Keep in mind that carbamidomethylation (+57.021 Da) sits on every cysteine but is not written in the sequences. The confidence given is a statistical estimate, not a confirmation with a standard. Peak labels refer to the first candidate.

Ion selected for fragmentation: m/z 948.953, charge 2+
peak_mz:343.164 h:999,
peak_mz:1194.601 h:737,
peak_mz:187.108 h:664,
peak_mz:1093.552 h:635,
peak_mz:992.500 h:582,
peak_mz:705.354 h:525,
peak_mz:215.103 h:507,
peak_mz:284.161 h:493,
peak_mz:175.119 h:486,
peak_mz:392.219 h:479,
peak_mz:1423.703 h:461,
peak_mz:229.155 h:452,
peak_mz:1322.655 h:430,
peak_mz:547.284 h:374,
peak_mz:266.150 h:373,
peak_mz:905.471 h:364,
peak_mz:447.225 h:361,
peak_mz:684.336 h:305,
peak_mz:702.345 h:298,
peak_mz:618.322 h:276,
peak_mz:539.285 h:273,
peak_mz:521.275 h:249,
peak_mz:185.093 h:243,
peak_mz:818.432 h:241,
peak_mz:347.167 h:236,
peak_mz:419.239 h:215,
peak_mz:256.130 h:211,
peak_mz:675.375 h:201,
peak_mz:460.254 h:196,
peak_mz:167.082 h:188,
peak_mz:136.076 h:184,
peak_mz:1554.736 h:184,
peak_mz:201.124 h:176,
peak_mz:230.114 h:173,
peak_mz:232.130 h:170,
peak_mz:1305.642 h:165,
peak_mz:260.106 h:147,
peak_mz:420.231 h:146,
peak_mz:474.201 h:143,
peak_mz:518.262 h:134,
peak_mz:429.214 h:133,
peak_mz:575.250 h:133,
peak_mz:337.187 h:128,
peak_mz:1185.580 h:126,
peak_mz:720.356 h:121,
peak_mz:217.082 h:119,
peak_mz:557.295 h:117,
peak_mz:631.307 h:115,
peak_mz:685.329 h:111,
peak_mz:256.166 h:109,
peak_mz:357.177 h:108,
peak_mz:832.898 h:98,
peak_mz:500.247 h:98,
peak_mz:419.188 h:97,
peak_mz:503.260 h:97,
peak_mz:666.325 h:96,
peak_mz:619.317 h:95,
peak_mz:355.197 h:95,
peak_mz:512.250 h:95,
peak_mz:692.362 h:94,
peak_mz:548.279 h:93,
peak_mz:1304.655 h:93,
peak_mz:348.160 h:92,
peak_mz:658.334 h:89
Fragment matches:
m/z 175.119: y1 +R
m/z 347.167: y3 +GD
m/z 460.254: y4 +L
m/z 547.284: y5 +S
m/z 618.322: y6 +A
m/z 705.354: y7 +S
m/z 818.432: y8 +L
m/z 905.471: y9 +S
m/z 992.500: y10 +S
m/z 1093.552: y11 +T
m/z 357.177: b3 +DIQ
m/z 201.124: a2
Plausible peptides: {"DIQMTQSTSSLSASLGDR": "99%"}
Calculated monoisotopic mass: 1895.8895 Da | Explained intensity: 26% | Order not fixed by the main ion series: D1-Q3, M4-S7, G16-D17

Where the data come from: Digest: trypsin. MS/MS on Q Exactive HF, fragmentation by HCD.